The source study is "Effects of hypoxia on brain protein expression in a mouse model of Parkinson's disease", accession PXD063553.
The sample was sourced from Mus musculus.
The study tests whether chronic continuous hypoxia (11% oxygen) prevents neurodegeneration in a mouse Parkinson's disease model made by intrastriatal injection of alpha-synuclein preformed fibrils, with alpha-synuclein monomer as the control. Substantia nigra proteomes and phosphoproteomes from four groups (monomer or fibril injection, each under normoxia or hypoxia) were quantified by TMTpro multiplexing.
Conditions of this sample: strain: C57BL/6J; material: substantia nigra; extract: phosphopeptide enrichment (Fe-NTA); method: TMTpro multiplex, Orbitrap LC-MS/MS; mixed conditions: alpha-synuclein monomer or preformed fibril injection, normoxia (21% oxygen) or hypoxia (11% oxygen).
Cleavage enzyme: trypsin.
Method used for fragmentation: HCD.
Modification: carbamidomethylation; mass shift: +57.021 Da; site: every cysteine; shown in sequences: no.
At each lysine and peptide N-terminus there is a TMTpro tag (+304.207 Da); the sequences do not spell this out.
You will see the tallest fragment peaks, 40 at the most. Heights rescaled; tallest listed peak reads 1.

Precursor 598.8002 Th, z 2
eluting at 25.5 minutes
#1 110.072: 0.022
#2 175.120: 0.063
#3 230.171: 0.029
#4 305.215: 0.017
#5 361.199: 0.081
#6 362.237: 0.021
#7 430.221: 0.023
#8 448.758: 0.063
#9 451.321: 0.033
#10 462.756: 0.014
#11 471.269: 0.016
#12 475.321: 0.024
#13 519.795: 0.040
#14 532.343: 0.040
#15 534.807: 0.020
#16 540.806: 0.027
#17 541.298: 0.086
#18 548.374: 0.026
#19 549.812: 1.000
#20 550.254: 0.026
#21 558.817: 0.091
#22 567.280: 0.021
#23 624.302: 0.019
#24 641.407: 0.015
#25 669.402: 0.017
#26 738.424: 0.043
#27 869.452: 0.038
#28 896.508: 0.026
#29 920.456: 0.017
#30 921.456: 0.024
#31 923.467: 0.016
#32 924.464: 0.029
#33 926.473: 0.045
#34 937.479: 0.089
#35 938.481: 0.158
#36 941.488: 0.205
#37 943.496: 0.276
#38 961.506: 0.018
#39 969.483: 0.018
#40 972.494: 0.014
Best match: GLGHS[Phospho]WR
Conf.: 99%
Modifications: phosphorylation on S5; Chemical formula: C44[13C]7H79N14[15N]2O15P; Precursor mass error: +2.9 ppm; Explained intensity: 50%; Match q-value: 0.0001
Labelled peaks:
#1 110.072: 0.022 = imm H
#2 175.120: 0.063 = y1
#3 230.171: 0.029 = ?
#4 305.215: 0.017 = intact tag
#5 361.199: 0.081 = y2
#6 362.237: 0.021 = b1
#7 430.221: 0.023 = y3-H3PO4
#8 448.758: 0.063 = ?
#9 451.321: 0.033 = ?
#10 462.756: 0.014 = b6-H3PO4++
#11 471.269: 0.016 = ?
#12 475.321: 0.024 = b2
#13 519.795: 0.040 = ?
#14 532.343: 0.040 = b3
#15 534.807: 0.020 = ?
#16 540.806: 0.027 = ?
#17 541.298: 0.086 = ?
#18 548.374: 0.026 = ?
#19 549.812: 1.000 = parent-H3PO4++
#20 550.254: 0.026 = ?
#21 558.817: 0.091 = ?
#22 567.280: 0.021 = y4-H3PO4
#23 624.302: 0.019 = y5-H3PO4
#24 641.407: 0.015 = a4
#25 669.402: 0.017 = b4
#26 738.424: 0.043 = b5-H3PO4
#27 869.452: 0.038 = ?
#28 896.508: 0.026 = ?
#29 920.456: 0.017 = ?
#30 921.456: 0.024 = ?
#31 923.467: 0.016 = ?
#32 924.464: 0.029 = ?
#33 926.473: 0.045 = ?
#34 937.479: 0.089 = ?
#35 938.481: 0.158 = ?
#36 941.488: 0.205 = ?
#37 943.496: 0.276 = ?
#38 961.506: 0.018 = ?
#39 969.483: 0.018 = ?
#40 972.494: 0.014 = ?